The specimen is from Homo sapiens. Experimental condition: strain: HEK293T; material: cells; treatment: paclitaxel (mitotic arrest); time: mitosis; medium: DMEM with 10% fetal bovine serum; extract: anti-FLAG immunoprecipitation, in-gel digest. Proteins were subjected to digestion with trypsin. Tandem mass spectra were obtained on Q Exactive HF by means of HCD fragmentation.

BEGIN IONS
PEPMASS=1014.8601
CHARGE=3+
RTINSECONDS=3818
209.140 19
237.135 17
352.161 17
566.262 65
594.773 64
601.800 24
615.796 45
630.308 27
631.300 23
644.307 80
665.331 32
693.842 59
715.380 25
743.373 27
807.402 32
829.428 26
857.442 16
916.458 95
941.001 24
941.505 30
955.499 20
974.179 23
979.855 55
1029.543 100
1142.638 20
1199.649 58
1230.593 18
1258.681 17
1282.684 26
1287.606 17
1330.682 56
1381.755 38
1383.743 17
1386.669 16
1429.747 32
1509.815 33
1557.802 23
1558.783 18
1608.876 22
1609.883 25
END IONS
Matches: {"HVDAHATLND[Carbamidomethyl]GVVVQVMGLLSNNNQALR": "45%", "HVDAH[Carbamidomethyl]ATLNDGVVVQVMGLLSNNNQALR": "25%"}
Precursor neutral mass: 3041.558 Da
Peak assignments (best match): 209.140: a2 | 237.135: b2 | 352.161: b3 | 566.262: b10^2 | 594.773: b11^2 | 631.300: b6 | 644.307: b12^2 | 693.842: b13^2 | 715.380: y6 | 743.373: b14^2 | 807.402: b15^2 | 829.428: y7 | 916.458: y8 | 1029.543: y9 | 1142.638: y10 | 1199.649: y11 | 1287.606: b12 | 1330.682: y12 | 1386.669: b13 | 1429.747: y13 | 1557.802: y14